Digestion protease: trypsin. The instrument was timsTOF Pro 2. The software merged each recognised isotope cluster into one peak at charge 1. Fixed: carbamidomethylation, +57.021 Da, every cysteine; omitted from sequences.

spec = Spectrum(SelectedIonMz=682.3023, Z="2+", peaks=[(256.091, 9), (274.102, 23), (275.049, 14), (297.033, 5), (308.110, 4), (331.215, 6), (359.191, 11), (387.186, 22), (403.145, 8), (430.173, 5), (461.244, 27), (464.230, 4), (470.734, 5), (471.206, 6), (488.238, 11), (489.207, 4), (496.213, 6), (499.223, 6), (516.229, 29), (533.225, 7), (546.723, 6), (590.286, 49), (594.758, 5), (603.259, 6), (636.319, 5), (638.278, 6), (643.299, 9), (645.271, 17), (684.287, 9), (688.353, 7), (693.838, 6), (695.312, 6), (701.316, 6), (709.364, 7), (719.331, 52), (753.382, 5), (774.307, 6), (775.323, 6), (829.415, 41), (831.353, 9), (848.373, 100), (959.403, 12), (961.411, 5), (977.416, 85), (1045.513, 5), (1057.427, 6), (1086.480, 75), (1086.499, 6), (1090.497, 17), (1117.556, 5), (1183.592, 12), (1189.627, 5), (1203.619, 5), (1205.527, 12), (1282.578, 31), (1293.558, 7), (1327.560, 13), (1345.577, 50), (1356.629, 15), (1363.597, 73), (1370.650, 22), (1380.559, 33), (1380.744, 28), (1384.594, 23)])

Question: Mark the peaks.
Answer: y4 461.244 | y5 +E 590.286 | y6 +E 719.331 | y7 +E 848.373 | y8 +E 977.416 | y8^2 489.207 | y9 +L 1090.497 | y10 +D 1205.527 | y10^2 603.259 | b3 +ASD 274.102 | b4 +L 387.186 | b5 +E 516.229 | b6 +E 645.271 | b7 +E 774.307 | y6-18 701.316 | y7-17 831.353 | y8-18 959.403 | y10-17^2 594.758 | y11-17^2 638.278 | b3-18 256.091 | a4 359.191 | p 1363.597

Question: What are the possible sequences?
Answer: ASDLEEEENATR (prob. 99%)

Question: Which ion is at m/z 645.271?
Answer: m/z 645.271 is identified as b6, representing the first 6 residues (ASDLEE), charge 1+.

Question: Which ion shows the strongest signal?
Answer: m/z 848.373 is y7: the last 7 residues (EEENATR), charge 1+.

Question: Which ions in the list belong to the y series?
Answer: y4, y5, y6, y7, y8, y9 and y10.